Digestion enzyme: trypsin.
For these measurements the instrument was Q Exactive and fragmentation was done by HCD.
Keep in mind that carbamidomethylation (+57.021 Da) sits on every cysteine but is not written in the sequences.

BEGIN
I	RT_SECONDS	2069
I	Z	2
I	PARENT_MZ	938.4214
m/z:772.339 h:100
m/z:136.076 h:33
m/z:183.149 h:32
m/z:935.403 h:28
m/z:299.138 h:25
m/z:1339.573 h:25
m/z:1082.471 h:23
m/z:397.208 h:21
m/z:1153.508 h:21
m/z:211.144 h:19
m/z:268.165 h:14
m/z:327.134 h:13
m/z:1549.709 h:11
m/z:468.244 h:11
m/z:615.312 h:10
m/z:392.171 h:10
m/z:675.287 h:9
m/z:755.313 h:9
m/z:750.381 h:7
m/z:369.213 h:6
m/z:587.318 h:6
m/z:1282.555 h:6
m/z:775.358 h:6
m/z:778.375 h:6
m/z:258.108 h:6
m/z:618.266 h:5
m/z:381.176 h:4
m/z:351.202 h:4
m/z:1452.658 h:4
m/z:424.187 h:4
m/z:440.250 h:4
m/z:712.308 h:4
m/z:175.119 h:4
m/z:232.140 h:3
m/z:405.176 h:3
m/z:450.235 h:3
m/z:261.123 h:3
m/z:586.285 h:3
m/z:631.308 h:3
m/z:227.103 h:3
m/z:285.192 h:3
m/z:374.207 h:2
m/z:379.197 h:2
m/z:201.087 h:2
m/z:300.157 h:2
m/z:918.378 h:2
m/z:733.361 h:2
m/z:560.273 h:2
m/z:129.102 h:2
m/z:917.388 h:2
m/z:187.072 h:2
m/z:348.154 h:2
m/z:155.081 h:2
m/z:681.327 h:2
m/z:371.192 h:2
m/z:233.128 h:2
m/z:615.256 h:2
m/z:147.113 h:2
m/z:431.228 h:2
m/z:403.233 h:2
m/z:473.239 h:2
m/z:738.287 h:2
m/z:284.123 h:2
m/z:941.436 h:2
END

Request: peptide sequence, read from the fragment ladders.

The precursor ion (m/z 938.4214, charge 2+) has a neutral mass of 1874.828 Da.

Reading from the C-terminal end, the y series starts at water plus a proton (19.018):
y1 175.119: +156.101 = R
y2 232.140: +57.021 = G
y3 392.171: +160.031 = C(+57.02)
y5 618.266: +226.095 = possibly E + P
y6 675.287: +57.021 = G
y7 772.339: +97.052 = P
y8 935.403: +163.064 = Y
y9 1082.471: +147.068 = F
y10 1153.508: +71.037 = A
y11 1282.555: +129.047 = E
y12 1339.573: +57.018 = G
y13 1452.658: +113.085 = L/I
y14 1549.709: +97.051 = P
Remaining mass between the last y ion and MH+: 326.13 = maybe Y + Y

b ladder (N-terminus first), start = proton (1.007):
b2 327.134: +326.127 = maybe Y + Y
b3 424.187: +97.053 = P
b 941.436: +517.249 = a gap (residues unknown)

These singly charged ions give only part of the sequence: <gap 326.127>PLGEAFYPG<gap 226.095>CGR. Mass does not tell L from I, so L stands for either.

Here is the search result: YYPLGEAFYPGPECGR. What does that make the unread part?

326.127 = YY (calculated 326.127)
226.095 = PE (calculated 226.095)
The peptide's calculated mass is 1874.830 Da.

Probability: 0.99
Peak annotations:
175.12 → y1 +R
232.14 → y2 +G
392.17 → y3 +C
618.27 → y5 +PE
675.29 → y6 +G
772.34 → y7 +P
935.40 → y8 +Y
1082.47 → y9 +F
1153.51 → y10 +A
1282.56 → y11 +E
1339.57 → y12 +G
1452.66 → y13 +L
1549.71 → y14 +P
775.36 → y14++
327.13 → b2 +YY
424.19 → b3 +P
941.44 → b8
755.31 → y7-NH3
917.39 → y8-H2O
918.38 → y8-NH3
299.14 → a2
155.08 → int(PG)
183.15 → int(PL-CO)
187.07 → int(GE)
201.09 → int(EA)
211.14 → int(PL)
227.10 → int(PE)
233.13 → int(YP-CO)
258.11 → int(GEA)
261.12 → int(YP)
268.17 → int(PLG)
284.12 → int(GPE)
300.16 → int(LGE)
348.15 → int(EAF)
371.19 → int(LGEA)
374.21 → int(YPL)
381.18 → int(PGPE)
397.21 → int(PLGE)
405.18 → int(GEAF)
431.23 → int(YPLG)
468.24 → int(PLGEA)
615.31 → int(PLGEAF)
136.08 → imm Y